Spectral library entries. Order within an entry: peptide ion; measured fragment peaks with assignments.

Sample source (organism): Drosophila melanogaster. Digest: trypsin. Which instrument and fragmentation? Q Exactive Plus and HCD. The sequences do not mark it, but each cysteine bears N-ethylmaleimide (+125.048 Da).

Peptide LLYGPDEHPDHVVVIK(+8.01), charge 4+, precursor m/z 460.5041
127.0870 | 33
136.0759 | 999 "Y immonium"
137.1036 | 105
137.1166 | 114 "y1-H2O"
148.0759 | 78
155.1272 | 162 "y1"
155.1544 | 44
183.1495 | 360
185.0923 | 32 "int. PD-CO"
185.1274 | 45
193.0974 | 104 "int. YG-CO"
199.1807 | 748 "a2"
211.1443 | 221
213.0873 | 47 "int. PD"
221.0925 | 137 "int. YG"
227.1756 | 209 "b2"
249.0984 | 37 "int. EH-H2O"
249.1600 | 160
267.1091 | 58 "int. EH"
268.2113 | 133 "y2"
270.1082 | 37 "int. GPD"
298.1765 | 48
351.7417 | 32 "y6^2+"
367.2798 | 88 "y3"
395.6924 | 43
404.6974 | 123
429.0885 | 47
452.2341 | 101
457.7816 | 165 "y8^2+"
464.2024 | 35
464.9176 | 389 "y12^3+"
466.3486 | 86 "y4"
477.2338 | 88
479.1879 | 58 "int. PDEH"
483.9245 | 123 "y13^3+"
492.7126 | 63
513.7361 | 77
526.3110 | 67 "y9^2+"
536.2104 | 99
538.2784 | 46 "y14^3+"
538.6133 | 53 "y14^3+ isotope"
542.2467 | 100
563.2705 | 71
574.2449 | 48
581.8270 | 38 "y10-H2O^2+"
582.3276 | 44 "y10-H2O^2+ isotope"
590.8329 | 79 "y10^2+"
591.7818 | 130
623.7791 | 61
624.3049 | 129
647.3519 | 50 "int. PDHVVV"
648.3503 | 133 "y11^2+"
696.8723 | 288 "y12^2+"
702.4761 | 60 "y6"
710.3329 | 49
711.3343 | 715
725.3829 | 625 "y13^2+"
782.3726 | 36
806.9157 | 52 "y14^2+"
808.3843 | 90
914.5549 | 238 "y8"
1083.4877 | 36
1125.5327 | 35
1182.5559 | 44
Estimated probability: 99%

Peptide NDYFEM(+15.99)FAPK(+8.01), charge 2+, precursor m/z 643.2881
90.0952 | 86
101.0716 | 42
102.0556 | 44 "E immonium"
110.0718 | 52
120.0812 | 294 "F immonium"
129.1024 | 59
136.0759 | 999 "Y immonium"
137.1036 | 55
137.1167 | 158 "y1-H2O"
155.1272 | 146 "y1"
175.1191 | 63
184.0719 | 217
185.0560 | 127
185.1284 | 59
199.1806 | 51
200.1032 | 56
201.1237 | 48
202.0825 | 379 "a2"
212.0668 | 51 "b2-H2O"
213.0507 | 89 "b2-NH3"
229.1189 | 51
230.0775 | 824 "b2"
234.1695 | 125 "y2-H2O"
243.0976 | 52
251.1028 | 103 "int. DY-CO"
252.1800 | 736 "y2"
279.0973 | 47 "int. DY"
283.1444 | 145 "int. YF-CO"
311.1387 | 43 "int. YF"
323.2170 | 181 "y3"
334.1034 | 47
348.1196 | 43
365.1457 | 47 "a3"
375.1310 | 48 "b3-H2O"
376.1140 | 69 "b3-NH3"
393.1407 | 481 "b3"
406.1432 | 48 "int. FEM(+15.99)-H2O"
424.1536 | 67 "int. FEM(+15.99)"
447.2202 | 83 "y7^2+"
470.2863 | 98 "y4"
477.1803 | 43
495.1904 | 56 "int. EM(+15.99)FA"
588.3082 | 245
591.2584 | 57
617.3205 | 171 "y5"
682.3653 | 144 "y6-CH4SO"
720.8813 | 56
723.9006 | 49
724.4030 | 56
728.3547 | 54 "y6-H2O"
746.3642 | 426 "y6"
748.3839 | 44
755.9005 | 118
780.3369 | 46
793.4230 | 73
829.4373 | 275 "y7-CH4SO"
830.3855 | 97
893.4323 | 607 "y7"
978.4554 | 82
992.4977 | 187 "y8-CH4SO"
1007.5186 | 42
1056.4952 | 341 "y8"
1078.5566 | 46
1181.5076 | 108
Estimated probability: 99%

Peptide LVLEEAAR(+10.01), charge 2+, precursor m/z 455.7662
63.4320 | 64
65.0317 | 15
70.0660 | 12
72.0816 | 217 "V immonium"
77.5965 | 47
77.7079 | 12
84.0452 | 12 "E-H2O immonium"
86.0972 | 695 "L/I immonium"
97.2403 | 18
120.0814 | 15
185.1278 | 56 "y1"
185.1651 | 999 "a2"
213.1600 | 514 "b2"
215.1394 | 61 "int. LE-CO"
243.1343 | 74 "int. LE"
256.1647 | 17 "y2"
326.2442 | 26 "b3"
327.2017 | 68 "y3"
340.6841 | 11 "y6-H2O^2+"
342.2030 | 11 "int. VLE"
349.6892 | 91 "y6^2+"
369.2495 | 11
372.1758 | 13 "int. LEE"
498.2926 | 19
567.2759 | 15 "y5-H2O"
584.2848 | 16
585.2873 | 260 "y5"
680.3554 | 17 "y6-H2O"
697.3701 | 44
698.3715 | 839 "y6"
797.4393 | 72 "y7"
Estimated probability: 99%

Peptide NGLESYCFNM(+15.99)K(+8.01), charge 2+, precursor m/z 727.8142
102.0555 | 81 "E immonium"
110.0717 | 181
120.0812 | 81 "F immonium"
127.0506 | 91
129.1026 | 88
136.0759 | 173 "Y immonium"
137.1036 | 114
137.1165 | 158 "y1-H2O"
143.1180 | 115 "int. GL-CO"
144.0769 | 189 "a2"
147.1131 | 52
155.1272 | 196 "y1"
171.1128 | 117 "int. GL"
172.0718 | 916 "b2"
185.1649 | 106
199.1808 | 81
213.1602 | 47
215.1392 | 107 "int. LE-CO"
225.0981 | 54
226.1185 | 95
240.1344 | 152
243.1341 | 143 "int. LE"
257.1609 | 158 "a3"
267.1454 | 84 "b3-H2O"
268.1292 | 237 "b3-NH3"
268.2112 | 61
285.1559 | 999 "b3"
300.1559 | 83 "int. GLE"
302.1624 | 125 "y2"
308.1722 | 79
352.2066 | 56 "y3-CH4SO"
369.1770 | 56
397.1714 | 76 "b4-NH3"
409.2555 | 65
414.1985 | 106 "b4"
416.2054 | 179 "y3"
481.2365 | 56
488.2893 | 114
490.2411 | 56
563.2745 | 165 "y4"
567.3594 | 59
577.3199 | 81
665.6840 | 54
671.3513 | 55
671.6863 | 55
680.4421 | 58
722.0537 | 56
722.7186 | 65
791.3302 | 359 "y5"
817.5040 | 54
890.3951 | 130 "y6-CH4SO"
908.4414 | 80
954.3949 | 256 "y6"
958.4807 | 63
977.4269 | 303 "y7-CH4SO"
1041.4255 | 625 "y7"
1088.4614 | 84
1090.5958 | 90
1106.4709 | 372 "y8-CH4SO"
1152.4576 | 175 "y8-H2O"
1170.4690 | 598 "y8"
1219.5442 | 51
1231.5861 | 59
1283.5586 | 54 "y9"
Estimated probability: 99%